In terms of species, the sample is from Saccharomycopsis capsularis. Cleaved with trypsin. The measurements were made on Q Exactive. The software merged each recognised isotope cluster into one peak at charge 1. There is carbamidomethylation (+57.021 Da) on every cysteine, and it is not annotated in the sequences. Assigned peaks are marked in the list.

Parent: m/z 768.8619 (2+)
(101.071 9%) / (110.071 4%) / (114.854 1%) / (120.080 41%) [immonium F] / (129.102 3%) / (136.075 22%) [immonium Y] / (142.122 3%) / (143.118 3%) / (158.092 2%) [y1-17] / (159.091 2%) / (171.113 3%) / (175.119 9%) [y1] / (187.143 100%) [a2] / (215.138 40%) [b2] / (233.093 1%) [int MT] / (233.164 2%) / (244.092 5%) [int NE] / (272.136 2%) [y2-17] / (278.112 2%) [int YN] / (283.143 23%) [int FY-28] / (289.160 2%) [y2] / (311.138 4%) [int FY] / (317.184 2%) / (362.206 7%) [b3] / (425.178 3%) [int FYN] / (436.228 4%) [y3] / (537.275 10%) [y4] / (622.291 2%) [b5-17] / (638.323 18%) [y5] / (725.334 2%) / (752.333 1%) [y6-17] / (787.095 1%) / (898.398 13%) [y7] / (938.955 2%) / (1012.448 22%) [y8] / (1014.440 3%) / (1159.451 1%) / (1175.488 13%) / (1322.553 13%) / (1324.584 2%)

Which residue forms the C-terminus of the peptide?
Arginine, i.e. R.

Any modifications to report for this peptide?
No, none.

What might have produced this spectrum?
1. TIFYNEMTTFNR (near certain)

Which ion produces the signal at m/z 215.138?
Ion: b2. m/z: 215.138. Corresponds to the first 2 residues (TI), charge 1+.